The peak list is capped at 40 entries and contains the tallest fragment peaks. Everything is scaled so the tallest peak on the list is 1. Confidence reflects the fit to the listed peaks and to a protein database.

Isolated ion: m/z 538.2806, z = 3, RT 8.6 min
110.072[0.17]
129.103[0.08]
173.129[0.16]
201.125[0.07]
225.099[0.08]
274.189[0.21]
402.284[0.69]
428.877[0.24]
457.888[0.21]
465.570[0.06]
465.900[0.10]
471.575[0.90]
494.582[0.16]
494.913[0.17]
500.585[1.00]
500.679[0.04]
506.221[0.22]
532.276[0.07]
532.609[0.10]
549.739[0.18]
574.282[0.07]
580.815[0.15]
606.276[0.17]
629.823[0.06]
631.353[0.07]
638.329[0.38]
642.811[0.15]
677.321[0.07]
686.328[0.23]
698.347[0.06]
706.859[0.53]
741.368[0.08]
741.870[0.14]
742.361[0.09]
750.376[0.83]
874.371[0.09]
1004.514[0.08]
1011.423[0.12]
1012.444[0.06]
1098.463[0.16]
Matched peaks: Imm-H at 110.072; y1-H2O+ at 129.103; a2+ at 173.129; b2+ at 201.125; internal SH at 225.099; y3+ at 402.284; y11+++ at 471.575; y12+++ at 500.585; prec-H2O+++ at 532.276; prec-NH3+++ at 532.609; y9++ at 580.815; b10++ at 606.276; y5+ at 631.353; y10++ at 638.329; y11-NH3++ at 698.347; y11++ at 706.859; y12-H2O++ at 741.368; y12-H2O++ isotope at 741.870; y12++ at 750.376; y8+ at 1004.514
Peptide call: ISHDRPEFNDVRK
Probability correct: 99%
Modifications: none | Molecular formula: C69H109N23O22 | Monoisotopic mass: 1611.8118 Da | Precursor error: +5.1 ppm | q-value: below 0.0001 | Protein's organism: Acididesulfobacillus acetoxydans | Residues the ladder does not order: P6-F8, N9-D10, V11-K13

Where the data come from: Origin (species): Acididesulfobacillus acetoxydans. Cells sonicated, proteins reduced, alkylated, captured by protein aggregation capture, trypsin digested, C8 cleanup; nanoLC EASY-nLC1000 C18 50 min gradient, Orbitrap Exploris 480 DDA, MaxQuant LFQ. Conditions of this sample: strain: DSM 29876; material: cells; medium: anoxic basal medium with glycerol and yeast extract; time: mid-exponential phase; treatment: sulfate as electron acceptor (20 mM sulfate). Cleavage enzyme: trypsin. Instrument = Orbitrap Exploris 480; fragmentation = HCD.